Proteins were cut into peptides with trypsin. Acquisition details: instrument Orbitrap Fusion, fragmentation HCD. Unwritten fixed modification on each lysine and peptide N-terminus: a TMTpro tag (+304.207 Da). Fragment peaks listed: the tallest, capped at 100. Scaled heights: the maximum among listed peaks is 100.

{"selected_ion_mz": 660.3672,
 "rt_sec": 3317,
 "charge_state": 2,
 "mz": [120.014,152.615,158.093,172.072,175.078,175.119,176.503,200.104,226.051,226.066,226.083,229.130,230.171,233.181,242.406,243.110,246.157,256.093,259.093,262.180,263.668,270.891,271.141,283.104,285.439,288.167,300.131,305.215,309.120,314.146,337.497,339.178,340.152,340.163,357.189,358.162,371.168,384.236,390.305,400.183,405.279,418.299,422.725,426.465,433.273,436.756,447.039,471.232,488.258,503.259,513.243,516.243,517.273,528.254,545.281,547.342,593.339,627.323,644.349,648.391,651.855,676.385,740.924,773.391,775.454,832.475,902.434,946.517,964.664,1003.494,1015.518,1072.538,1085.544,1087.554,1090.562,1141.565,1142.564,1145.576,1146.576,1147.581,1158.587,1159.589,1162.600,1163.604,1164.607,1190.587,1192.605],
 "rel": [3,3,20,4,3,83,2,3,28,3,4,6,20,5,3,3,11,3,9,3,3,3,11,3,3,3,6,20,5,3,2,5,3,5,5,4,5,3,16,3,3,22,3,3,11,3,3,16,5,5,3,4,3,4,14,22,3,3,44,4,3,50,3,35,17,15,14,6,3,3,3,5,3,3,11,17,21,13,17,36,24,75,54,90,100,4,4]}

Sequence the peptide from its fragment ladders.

For the precursor at m/z 660.3672 in charge state 2+, the neutral mass is 1318.720 Da.

From the C-terminus, the y series, with water plus one proton (19.018) as its origin:
y1 175.119: +156.101 = R
y2 246.157: +71.038 = A
y4 488.258: +242.101 = perhaps N + Q (order unknown)
y5 545.281: +57.023 = G
y6 644.349: +99.068 = V
y7 773.391: +129.042 = E
y8 902.434: +129.043 = E
What remains between the final y ion and the whole peptide (MH+)? 417.29 = L/I with the terminal +304.21

b ions: N-terminus first, starting mass one proton (1.007):
b1 418.299: +417.292 = L/I with the terminal +304.21
b2 547.342: +129.043 = E
b3 676.385: +129.043 = E
b4 775.454: +99.069 = V
b5 832.475: +57.021 = G
b6 946.517: +114.042 = N
Last b -> MH+ - H2O (whole peptide): 355.20 = residues left unassigned

The complement of y 246.157 lies 128.06 from b 946.517: Q

Record: peptide LEEVGNQAR, matched; mass 1318.717 Da, calculated. These steps cannot tell L from I.

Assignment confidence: 99%
Assigned peaks: 175.12 is y1+, 246.16 is y2+, 488.26 is y4+, 545.28 is y5+, 644.35 is y6+, 773.39 is y7+, 902.43 is y8+, 418.30 is b1+, 547.34 is b2+, 676.39 is b3+, 775.45 is b4+, 832.48 is b5+, 946.52 is b6+, 158.09 is y1-NH3+, 229.13 is y2-NH3+, 357.19 is y3-NH3+, 471.23 is y4-NH3+, 528.25 is y5-NH3+, 627.32 is y6-NH3+, 390.31 is a1+, 648.39 is a3+, 651.86 is p-NH3++, 271.14 is internal VGN, 300.13 is internal GNQ, 314.15 is internal NQA, 340.15 is internal EEV-H2O, 358.16 is internal EEV, 371.17 is internal GNQA, 400.18 is internal EVGN, 305.22 is whole tag